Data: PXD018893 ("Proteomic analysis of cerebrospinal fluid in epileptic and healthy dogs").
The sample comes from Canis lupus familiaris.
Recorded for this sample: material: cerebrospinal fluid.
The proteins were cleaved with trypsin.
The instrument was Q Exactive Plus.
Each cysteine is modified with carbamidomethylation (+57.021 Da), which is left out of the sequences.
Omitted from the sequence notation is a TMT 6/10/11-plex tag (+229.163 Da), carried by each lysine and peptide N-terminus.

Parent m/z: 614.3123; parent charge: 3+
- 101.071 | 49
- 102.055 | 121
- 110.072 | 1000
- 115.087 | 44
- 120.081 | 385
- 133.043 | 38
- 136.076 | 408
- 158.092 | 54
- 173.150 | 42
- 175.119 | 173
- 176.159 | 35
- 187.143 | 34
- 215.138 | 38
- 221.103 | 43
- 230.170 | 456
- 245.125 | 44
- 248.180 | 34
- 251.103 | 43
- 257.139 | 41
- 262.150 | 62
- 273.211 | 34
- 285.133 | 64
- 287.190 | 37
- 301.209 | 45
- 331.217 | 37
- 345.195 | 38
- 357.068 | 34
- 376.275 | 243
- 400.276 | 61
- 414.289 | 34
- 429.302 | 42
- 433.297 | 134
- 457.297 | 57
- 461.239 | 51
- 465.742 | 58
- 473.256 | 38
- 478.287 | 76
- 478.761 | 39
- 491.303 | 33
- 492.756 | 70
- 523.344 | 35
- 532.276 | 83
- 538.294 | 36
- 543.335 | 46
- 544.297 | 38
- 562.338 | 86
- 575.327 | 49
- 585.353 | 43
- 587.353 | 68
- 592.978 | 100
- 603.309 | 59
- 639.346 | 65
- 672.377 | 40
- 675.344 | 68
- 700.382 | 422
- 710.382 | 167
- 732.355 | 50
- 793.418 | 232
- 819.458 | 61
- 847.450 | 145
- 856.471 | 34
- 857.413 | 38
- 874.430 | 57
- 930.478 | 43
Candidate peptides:
1. GLGQDFHM[Oxidation]ATLYSR (very strong)
Elemental formula: C78[13C]4H126N21[15N]O24S | Calculated monoisotopic mass: 1839.9141 Da | Matched intensity: 70% | Bonds covered: 12 of 13
Fragment assignments: {"imm. Q": 101.071, "imm. H": 110.072, "imm. F": 120.081, "imm. Y": 136.076, "y1-NH3": 158.092, "y1": 175.119, "TL-CO internal": 187.143, "TL internal": 215.138, "intact tag": 230.170, "y2-NH3": 245.125, "YS internal": 251.103, "FH-CO internal": 257.139, "y2": 262.150, "FH internal": 285.133, "b1": 287.190, "b2": 400.276, "a3": 429.302, "b3": 457.297, "b7++": 492.756, "y4": 538.294, "b4": 585.353, "parent-CH4SO+++": 592.978, "y5": 639.346, "b5": 700.382, "y6": 710.382, "y7-CH4SO": 793.418, "a6": 819.458, "b6": 847.450, "y7": 857.413, "y8-CH4SO": 930.478}